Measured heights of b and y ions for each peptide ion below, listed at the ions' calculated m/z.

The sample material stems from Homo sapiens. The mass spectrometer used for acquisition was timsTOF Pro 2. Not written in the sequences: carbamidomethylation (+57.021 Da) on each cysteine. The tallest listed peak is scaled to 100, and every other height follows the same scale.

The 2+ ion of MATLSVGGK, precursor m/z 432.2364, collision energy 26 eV
261.156: 18 <y3>
304.133: 17 <b3>
360.224: 40 <y4>
447.256: 24 <y5>
560.340: 44 <y6>
603.317: 10 <b6>
660.339: 14 <b7>
661.388: 100 <y7>
732.425: 38 <y8>

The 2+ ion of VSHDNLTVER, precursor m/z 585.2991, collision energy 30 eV
324.167: 30 <b3>
403.230: 81 <y3>
439.194: 100 <b4>
504.278: 68 <y4>
553.237: 55 <b5>
617.362: 50 <y5>
666.321: 80 <b6>
731.405: 82 <y6>
767.368: 22 <b7>
846.432: 61 <y7>
866.437: 26 <b8>
983.490: 50 <y8>
995.479: 57 <b9>
1070.522: 56 <y9>

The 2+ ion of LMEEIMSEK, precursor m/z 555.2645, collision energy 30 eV
245.132: 11 <b2>
276.155: 5 <y2>
363.187: 6 <y3>
374.174: 6 <b3>
494.228: 25 <y4>
503.217: 10 <b4>
607.312: 17 <y5>
736.355: 26 <y6>
865.397: 100 <y7>
996.438: 36 <y8>

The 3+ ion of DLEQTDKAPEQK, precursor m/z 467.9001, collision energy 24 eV
229.118: 14 <b2>
251.137: 22 <y4++>
358.161: 19 <b3>
404.214: 13 <y3>
408.217: 23 <y7++>
451.217: 23 <b8++>
458.740: 41 <y8++>
501.267: 20 <y4>
522.770: 54 <y9++>
572.304: 15 <y5>
587.267: 21 <b5>
587.291: 100 <y10++>
643.833: 28 <y11++>
700.399: 11 <y6>
815.426: 10 <y7>
830.389: 12 <b7>
901.426: 7 <b8>
916.473: 22 <y8>
1127.521: 9 <b10>

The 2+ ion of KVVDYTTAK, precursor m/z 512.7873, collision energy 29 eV
218.150: 4 <y2>
228.171: 5 <b2>
319.198: 12 <y3>
327.239: 9 <b3>
420.245: 5 <y4>
442.266: 7 <b4>
583.309: 21 <y5>
605.329: 7 <b5>
698.336: 28 <y6>
706.377: 1 <b6>
797.404: 100 <y7>
807.425: 10 <b7>
878.462: 10 <b8>
896.472: 54 <y8>

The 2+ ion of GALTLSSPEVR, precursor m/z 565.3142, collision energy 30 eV
242.150: 28 <b3>
274.187: 24 <y2>
343.198: 34 <b4>
403.230: 25 <y3>
456.282: 21 <b5>
500.283: 46 <y4>
543.314: 9 <b6>
587.315: 62 <y5>
630.346: 16 <b7>
674.347: 100 <y6>
727.398: 8 <b8>
787.431: 31 <y7>
856.441: 16 <b9>
888.479: 74 <y8>
1001.563: 22 <y9>

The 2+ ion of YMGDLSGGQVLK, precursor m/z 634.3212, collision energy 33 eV
260.197: 18 <y2>
295.111: 11 <b2>
352.133: 9 <b3>
359.265: 5 <y3>
467.159: 20 <b4>
487.324: 13 <y4>
544.345: 5 <y5>
580.244: 10 <b5>
601.367: 43 <y6>
667.276: 12 <b6>
688.399: 100 <y7>
724.297: 8 <b7>
801.483: 33 <y8>
909.377: 2 <b9>
916.510: 22 <y9>
973.531: 68 <y10>
1008.445: 8 <b10>
1104.572: 13 <y11>
1121.530: 9 <b11>

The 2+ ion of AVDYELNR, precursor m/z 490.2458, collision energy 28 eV
286.140: 4 <b3>
289.162: 11 <y2>
402.246: 10 <y3>
531.289: 24 <y4>
578.246: 11 <b5>
694.352: 33 <y5>
809.379: 100 <y6>
908.447: 7 <y7>

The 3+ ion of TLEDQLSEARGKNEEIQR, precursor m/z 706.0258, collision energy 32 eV
416.262: 23 <y3>
459.209: 52 <b4>
565.307: 41 <y9++>
587.267: 29 <b5>
600.826: 50 <y10++>
664.844: 35 <b12++>
700.351: 100 <b6>
708.863: 60 <y12++>
721.865: 39 <b13++>
765.405: 38 <y13++>
788.390: 23 <y6>
829.434: 14 <y14++>
886.948: 74 <y15++>
951.469: 39 <y16++>
973.506: 26 <y8>
1008.011: 45 <y17++>